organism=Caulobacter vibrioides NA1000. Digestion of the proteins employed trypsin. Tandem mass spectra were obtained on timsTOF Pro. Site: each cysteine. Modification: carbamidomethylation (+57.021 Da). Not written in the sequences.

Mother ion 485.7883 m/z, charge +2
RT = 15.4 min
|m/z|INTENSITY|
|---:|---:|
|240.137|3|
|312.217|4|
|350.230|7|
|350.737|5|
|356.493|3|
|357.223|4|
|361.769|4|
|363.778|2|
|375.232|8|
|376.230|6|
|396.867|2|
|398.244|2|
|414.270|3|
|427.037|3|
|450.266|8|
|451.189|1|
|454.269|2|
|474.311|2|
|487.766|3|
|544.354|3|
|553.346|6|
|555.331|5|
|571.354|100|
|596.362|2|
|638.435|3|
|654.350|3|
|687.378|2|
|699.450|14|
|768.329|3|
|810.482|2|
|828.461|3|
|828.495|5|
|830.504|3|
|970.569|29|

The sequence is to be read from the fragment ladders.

Charge 2+ and m/z 485.7883 put the neutral mass of the precursor at 969.562 Da.

Stepping through the y ions from the C-terminus, beginning from water plus a proton (19.018):
y? 375.232: +356.214 = a gap of unknown composition
y? 474.311: +99.079 = V
y? 571.354: +97.043 = P
y? 699.450: +128.096 = K
y? 828.495: +129.045 = E
Last y ion to MH+: 142.07 = a mass that would fit A + A

From these steps alone: <142.07>EKPV<356.214>.

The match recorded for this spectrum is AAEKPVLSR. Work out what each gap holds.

Gap 142.07 -> AA (142.074)
Gap 356.214 -> LSR (356.217)
Calculated mass 969.561 Da; observed 969.562 Da.

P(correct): 0.99
Fragment matches: y5+ 571.354, p+ 970.569, y6+ 699.450, y8++ 450.266, y3+ 375.232, y6++ 350.230, y5-H2O+ 553.346, y7+ 828.495, y3-H2O+ 357.223, b5-H2O++ 240.137, y7-H2O+ 810.482, y4+ 474.311